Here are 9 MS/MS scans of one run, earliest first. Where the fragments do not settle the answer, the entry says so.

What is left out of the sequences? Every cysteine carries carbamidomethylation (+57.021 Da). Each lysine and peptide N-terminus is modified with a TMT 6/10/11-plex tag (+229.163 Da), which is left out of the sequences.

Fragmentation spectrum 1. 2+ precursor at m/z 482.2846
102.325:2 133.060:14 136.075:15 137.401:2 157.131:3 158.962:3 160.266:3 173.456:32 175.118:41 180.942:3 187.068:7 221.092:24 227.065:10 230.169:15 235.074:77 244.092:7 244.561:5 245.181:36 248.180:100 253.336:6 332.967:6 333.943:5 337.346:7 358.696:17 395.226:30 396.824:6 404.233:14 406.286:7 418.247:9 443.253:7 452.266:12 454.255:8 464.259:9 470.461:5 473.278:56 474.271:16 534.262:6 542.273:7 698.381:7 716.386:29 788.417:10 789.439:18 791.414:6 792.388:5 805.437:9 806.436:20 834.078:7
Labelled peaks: nothing assigned
Suggested sequence: no confident match

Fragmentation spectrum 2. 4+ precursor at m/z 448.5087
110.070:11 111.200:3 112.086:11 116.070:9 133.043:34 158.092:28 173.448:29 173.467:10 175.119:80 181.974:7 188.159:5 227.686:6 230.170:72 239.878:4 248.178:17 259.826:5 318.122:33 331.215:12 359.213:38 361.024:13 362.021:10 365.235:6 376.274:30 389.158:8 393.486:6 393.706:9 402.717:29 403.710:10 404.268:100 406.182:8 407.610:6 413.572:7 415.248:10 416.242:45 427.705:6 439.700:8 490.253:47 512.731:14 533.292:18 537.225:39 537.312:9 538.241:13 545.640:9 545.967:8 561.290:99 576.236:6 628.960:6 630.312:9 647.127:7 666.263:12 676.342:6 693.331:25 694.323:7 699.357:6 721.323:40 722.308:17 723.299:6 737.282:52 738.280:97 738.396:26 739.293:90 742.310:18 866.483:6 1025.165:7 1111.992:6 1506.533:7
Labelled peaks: nothing assigned
Suggested sequence: none found

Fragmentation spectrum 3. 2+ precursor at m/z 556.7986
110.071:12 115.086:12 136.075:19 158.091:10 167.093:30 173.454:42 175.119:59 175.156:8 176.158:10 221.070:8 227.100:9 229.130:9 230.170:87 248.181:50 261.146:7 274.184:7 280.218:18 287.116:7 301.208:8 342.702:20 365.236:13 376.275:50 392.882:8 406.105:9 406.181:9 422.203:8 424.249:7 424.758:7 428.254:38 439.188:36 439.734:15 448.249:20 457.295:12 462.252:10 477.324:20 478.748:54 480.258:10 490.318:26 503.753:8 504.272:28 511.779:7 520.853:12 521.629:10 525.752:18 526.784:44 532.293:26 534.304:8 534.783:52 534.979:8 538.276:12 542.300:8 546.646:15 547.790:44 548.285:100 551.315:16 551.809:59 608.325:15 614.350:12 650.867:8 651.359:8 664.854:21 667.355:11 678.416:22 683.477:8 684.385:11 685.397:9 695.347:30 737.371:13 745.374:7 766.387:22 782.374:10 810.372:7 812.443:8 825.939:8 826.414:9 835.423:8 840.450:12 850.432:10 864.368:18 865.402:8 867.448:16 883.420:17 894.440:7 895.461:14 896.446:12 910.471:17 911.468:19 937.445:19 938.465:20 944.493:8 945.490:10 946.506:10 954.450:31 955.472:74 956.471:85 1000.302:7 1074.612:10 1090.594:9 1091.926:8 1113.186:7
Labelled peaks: 548.285 -> precursor-NH3^2+; 230.170 -> intact tag; 175.119 -> y_1; 547.790 -> precursor-H2O^2+; 695.347 -> b_4; 532.293 -> b_3; 766.387 -> b_5; 938.465 -> b_7; 136.075 -> Y immonium; 867.448 -> b_6; 667.355 -> a_4; 782.374 -> y_7; 158.091 -> y_1-NH3; 229.130 -> y_2-NH3
Suggested sequence: TSNYATAR
Probability: 70%

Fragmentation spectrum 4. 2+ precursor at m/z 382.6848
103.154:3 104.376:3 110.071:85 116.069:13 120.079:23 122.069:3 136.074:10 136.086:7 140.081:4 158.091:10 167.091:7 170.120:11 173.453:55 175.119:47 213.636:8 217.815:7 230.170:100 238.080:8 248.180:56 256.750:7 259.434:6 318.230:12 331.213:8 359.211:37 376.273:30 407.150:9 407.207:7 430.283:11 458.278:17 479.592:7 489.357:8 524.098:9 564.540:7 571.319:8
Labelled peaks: nothing assigned
Suggested sequence: unidentified

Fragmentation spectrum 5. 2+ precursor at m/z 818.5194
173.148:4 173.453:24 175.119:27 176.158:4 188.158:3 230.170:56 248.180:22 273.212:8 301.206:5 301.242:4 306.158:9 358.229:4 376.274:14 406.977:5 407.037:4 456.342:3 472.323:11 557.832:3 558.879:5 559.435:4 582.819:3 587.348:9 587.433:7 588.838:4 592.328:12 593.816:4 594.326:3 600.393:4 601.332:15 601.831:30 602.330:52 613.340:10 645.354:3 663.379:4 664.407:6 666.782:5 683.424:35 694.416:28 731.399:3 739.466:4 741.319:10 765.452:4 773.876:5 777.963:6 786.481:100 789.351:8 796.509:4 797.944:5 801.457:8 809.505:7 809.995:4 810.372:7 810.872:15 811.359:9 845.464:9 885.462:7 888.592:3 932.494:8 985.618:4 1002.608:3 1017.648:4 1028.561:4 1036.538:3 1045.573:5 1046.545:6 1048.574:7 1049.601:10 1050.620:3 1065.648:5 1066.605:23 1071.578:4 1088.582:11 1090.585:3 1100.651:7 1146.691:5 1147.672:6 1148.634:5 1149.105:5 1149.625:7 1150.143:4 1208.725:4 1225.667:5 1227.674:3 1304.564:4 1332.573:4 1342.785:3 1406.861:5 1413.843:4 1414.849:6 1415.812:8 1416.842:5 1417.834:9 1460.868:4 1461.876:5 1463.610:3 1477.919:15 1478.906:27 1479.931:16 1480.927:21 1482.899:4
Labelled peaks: nothing assigned
Suggested sequence: no reliable match

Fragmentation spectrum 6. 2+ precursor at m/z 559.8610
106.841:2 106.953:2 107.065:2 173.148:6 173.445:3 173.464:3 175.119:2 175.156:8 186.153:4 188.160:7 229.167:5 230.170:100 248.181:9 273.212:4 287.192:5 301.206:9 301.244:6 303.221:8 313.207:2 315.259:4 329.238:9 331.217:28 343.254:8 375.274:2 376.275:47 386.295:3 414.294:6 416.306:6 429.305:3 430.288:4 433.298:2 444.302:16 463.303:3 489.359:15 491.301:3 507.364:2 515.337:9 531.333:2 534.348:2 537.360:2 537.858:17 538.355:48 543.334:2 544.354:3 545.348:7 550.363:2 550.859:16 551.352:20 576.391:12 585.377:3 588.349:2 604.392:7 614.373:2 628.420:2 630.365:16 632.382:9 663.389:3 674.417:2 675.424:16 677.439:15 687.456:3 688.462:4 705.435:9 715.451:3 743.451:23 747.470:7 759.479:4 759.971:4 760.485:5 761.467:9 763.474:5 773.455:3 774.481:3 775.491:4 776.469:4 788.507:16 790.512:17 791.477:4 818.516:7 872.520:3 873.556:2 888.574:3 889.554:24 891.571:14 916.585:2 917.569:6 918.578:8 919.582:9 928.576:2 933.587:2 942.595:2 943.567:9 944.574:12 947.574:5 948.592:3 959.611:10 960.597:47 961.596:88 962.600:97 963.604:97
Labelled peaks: 230.170 -> intact tag; 331.217 -> y_2; 551.352 -> precursor-NH3^2+; 444.302 -> y_3; 788.507 -> b_5; 550.859 -> precursor-H2O^2+; 675.424 -> b_4; 576.391 -> a_3; 515.337 -> y_4; 301.206 -> b_1; 818.516 -> y_6; 273.212 -> a_1; 313.207 -> y_2-H2O; 175.119 -> y_1
Suggested sequence: AFRAIRR
Probability: 25%

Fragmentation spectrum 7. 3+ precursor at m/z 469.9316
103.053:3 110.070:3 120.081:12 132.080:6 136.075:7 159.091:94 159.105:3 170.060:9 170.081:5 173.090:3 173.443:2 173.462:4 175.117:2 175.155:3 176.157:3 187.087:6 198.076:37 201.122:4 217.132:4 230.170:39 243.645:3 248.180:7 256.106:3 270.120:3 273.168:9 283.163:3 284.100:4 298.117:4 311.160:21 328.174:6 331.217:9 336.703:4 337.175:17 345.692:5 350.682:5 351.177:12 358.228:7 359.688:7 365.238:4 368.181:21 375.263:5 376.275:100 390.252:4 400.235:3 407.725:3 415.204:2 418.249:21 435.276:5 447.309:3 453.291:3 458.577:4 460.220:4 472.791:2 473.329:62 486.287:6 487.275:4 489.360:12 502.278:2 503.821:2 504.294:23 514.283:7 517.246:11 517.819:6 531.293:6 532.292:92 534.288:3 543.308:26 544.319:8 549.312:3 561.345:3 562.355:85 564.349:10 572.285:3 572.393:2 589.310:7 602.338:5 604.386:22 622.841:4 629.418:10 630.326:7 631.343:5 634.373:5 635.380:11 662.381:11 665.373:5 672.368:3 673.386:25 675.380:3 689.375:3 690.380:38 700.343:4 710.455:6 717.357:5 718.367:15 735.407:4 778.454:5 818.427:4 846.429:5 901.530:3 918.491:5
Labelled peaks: 376.275 -> y_1; 159.091 -> W immonium; 532.292 -> b_3; 562.355 -> y_2; 230.170 -> intact tag; 690.380 -> a_4; 673.386 -> y_3-NH3; 504.294 -> a_3; 418.249 -> b_2; 718.367 -> b_4; 273.168 -> y_2-NH3^2+; 331.217 -> b_1; 514.283 -> b_3-H2O; 846.429 -> b_5; 390.252 -> a_2; 400.235 -> b_2-H2O
Suggested sequence: TSNWQWK
Probability: 90%
Calculated mass: 1406.7712 Da
Error: +1.2 ppm
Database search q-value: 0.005

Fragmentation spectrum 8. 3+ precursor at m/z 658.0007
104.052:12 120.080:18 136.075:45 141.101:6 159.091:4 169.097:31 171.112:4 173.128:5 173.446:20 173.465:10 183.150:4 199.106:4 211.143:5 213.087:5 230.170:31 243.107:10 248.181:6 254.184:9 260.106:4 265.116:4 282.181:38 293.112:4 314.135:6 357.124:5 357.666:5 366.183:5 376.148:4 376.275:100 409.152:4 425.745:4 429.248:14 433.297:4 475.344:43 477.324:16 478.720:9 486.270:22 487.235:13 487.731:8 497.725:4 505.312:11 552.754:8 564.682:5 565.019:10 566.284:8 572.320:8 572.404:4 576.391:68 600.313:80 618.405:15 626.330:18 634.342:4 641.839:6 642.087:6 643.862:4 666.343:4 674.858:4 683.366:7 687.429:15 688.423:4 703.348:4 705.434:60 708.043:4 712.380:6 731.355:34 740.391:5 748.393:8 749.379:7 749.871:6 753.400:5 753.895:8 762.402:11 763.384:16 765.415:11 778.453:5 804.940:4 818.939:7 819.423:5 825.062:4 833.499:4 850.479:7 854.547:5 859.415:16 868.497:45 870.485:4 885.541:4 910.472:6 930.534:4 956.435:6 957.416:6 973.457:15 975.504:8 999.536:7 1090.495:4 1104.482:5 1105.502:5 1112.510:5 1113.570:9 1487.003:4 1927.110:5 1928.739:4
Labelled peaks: nothing assigned
Suggested sequence: no reliable match

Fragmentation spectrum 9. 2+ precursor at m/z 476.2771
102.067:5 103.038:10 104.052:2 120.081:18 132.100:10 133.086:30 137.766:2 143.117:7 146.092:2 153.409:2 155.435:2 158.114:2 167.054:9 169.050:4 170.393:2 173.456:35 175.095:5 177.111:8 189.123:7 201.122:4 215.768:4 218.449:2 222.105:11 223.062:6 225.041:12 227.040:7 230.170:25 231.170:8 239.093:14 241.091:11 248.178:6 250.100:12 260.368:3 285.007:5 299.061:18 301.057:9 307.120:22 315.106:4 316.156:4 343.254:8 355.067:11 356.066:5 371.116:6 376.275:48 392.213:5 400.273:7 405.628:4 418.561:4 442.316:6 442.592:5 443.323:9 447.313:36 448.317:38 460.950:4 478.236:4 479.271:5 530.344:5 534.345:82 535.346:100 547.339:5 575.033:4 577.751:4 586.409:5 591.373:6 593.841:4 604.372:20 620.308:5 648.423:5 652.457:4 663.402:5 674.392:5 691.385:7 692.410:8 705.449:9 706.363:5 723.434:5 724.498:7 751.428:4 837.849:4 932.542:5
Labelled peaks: nothing assigned
Suggested sequence: no peptide assigned

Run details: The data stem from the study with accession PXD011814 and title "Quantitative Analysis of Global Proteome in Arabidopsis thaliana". The sample under study is from Arabidopsis thaliana. Quantitative proteomics of Arabidopsis thaliana seedlings comparing the gr1 mutant with wild type. Samples were TMT 6-plex labelled, pooled and fractionated by high pH reverse-phase HPLC, so each run is one fraction of the mixed sample. Experimental condition: material: seedling. Digestion: trypsin. Data were collected with HCD fragmentation on Q Exactive.